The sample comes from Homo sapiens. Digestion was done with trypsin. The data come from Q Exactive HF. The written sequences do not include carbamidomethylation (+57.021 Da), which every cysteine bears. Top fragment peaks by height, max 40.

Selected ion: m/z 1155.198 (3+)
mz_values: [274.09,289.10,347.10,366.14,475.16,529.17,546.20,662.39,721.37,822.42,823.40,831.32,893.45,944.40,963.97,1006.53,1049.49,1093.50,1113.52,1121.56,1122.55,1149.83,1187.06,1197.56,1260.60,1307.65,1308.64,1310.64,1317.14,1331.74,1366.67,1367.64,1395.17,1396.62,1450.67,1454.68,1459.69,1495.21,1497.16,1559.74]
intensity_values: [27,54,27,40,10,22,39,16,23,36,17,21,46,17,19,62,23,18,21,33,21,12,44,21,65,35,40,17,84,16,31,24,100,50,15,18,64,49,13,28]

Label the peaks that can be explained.
y6: 721.37
y7 +T: 822.42
y8 +A: 893.45
y9 +L: 1006.53
y10 +D: 1121.56
y11 +W: 1307.65
y17++: 1049.49
y18++ +Q: 1113.52
y19++ +F: 1187.06
y20++ +F: 1260.60
y21++ +L: 1317.14
y22++ +V: 1366.67
y23++ +G: 1395.17
y24++ +E: 1459.69
y25++ +A: 1495.21
b3 +GEC: 347.10
b4 +Q: 475.16
b5 +A: 546.20
b8 +EGV: 831.32
b9 +L: 944.40
y21-NH3++: 1308.64
y24-H2O++: 1450.67
b5-NH3: 529.17
internal CQ: 289.10

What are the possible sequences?
GECQAEGVLFFQGDREWFWDLATGTMKER - secure

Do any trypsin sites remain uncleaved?
n = 2; after R15 and K27.

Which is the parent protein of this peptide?
Hemopexin (HPX, P02790), residues 152 to 180.

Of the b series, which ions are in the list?
b3, b4, b5, b8 and b9.

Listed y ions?
y6, y7, y8, y9, y10, y11, y17, y18, y19, y20, y21, y22, y23, y24 and y25.